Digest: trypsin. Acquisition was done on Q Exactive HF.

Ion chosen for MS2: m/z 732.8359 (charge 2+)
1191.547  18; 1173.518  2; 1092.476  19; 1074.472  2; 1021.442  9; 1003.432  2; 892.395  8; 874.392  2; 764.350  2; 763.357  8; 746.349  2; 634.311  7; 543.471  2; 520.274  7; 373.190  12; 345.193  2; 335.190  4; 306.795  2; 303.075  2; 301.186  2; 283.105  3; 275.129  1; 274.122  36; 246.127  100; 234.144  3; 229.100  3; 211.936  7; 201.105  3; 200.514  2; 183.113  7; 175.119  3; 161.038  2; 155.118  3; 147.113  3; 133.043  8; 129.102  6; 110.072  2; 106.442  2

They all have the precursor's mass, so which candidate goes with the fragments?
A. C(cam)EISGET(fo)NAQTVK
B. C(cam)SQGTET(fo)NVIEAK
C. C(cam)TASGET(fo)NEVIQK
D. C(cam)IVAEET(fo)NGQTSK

The answer is D, C(cam)IVAEET(fo)NGQTSK. Ion types: b and y; matched: 1 for A, 1 for B, 1 for C and 12 for D.

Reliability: probable
Ions assigned: 246.127 (a2) | 274.122 (b2) | 1092.476 (y10) | 1191.547 (y11) | 373.190 (b3) | 1021.442 (y9) | 763.357 (y7) | 133.043 (a1) | 892.395 (y8) | 634.311 (y6) | 520.274 (y5) | 129.102 (y1-H2O) | 335.190 (y3) | 147.113 (y1) | 234.144 (y2) | 874.392 (y8-H2O) | 345.193 (a3) | 1003.432 (y9-H2O) | 1074.472 (y10-H2O)